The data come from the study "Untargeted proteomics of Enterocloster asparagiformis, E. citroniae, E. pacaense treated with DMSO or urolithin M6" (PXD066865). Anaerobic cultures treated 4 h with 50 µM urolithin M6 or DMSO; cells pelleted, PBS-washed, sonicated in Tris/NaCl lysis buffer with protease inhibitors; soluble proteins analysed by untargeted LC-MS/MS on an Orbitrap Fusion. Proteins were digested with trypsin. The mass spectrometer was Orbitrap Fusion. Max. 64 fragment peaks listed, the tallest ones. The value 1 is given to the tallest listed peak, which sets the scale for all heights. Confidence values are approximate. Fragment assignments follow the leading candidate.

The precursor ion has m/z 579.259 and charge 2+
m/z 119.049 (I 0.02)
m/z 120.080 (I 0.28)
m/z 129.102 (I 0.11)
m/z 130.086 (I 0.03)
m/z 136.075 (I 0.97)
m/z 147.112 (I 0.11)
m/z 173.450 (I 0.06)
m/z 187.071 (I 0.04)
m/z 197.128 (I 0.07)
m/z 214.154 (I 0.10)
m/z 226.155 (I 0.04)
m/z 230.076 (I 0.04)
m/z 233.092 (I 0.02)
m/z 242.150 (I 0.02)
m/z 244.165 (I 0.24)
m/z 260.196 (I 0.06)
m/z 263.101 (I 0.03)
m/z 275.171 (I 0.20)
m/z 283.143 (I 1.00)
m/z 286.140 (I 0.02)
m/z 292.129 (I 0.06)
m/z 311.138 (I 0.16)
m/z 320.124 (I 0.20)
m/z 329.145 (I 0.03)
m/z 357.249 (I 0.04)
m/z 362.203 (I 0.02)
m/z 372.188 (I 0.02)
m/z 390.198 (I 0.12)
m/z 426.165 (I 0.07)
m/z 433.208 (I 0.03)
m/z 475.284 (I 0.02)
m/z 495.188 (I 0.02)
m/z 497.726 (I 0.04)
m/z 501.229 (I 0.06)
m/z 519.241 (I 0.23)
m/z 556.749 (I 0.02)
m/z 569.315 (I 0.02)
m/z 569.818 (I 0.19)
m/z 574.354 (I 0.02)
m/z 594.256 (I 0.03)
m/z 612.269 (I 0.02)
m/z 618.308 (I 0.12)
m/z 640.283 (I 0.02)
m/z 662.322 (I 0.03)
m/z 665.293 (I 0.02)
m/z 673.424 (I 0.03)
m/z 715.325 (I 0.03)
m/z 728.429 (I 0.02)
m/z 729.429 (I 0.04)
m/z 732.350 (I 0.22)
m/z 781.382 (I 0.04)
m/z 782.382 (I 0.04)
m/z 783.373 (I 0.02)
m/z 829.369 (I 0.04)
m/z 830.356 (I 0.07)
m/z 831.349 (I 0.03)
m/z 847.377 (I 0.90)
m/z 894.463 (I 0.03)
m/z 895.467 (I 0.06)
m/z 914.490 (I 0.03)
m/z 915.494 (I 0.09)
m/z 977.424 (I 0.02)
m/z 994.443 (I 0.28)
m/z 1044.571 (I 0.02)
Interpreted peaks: y1 +K at 147.112; y3 +GA at 275.171; y4 +D at 390.198; y5 +E at 519.241; y6 +V at 618.308; y7 +N at 732.350; y8 +N(deam) at 847.377; y9 +F at 994.443; y9++ at 497.726; b2 +YF at 311.138; b3 +N(deam) at 426.165; y1-H2O at 129.102; y1-NH3 at 130.086; y4-H2O at 372.188; y5-H2O at 501.229; y7-NH3 at 715.325; y8-H2O at 829.369; y8-NH3 at 830.356; y9-NH3 at 977.424; a2 at 283.143; internal-N(deam)N at 230.076; internal-FN(deam) at 263.101; internal-N(deam)NV at 329.145; imm F at 120.080; imm Y at 136.075
Match: YFN(deam)NVEDGAK
Certainty: 0.99
Close rivals: none in contention
Modified residues: deamidation on N3 | Molecular formula: C51H72N12O19 | Calculated monoisotopic mass: 1156.5037 Da | Explained intensity: 73% | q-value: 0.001 | Taxon: Enterocloster citroniae | Neutral mass: 1156.503 Da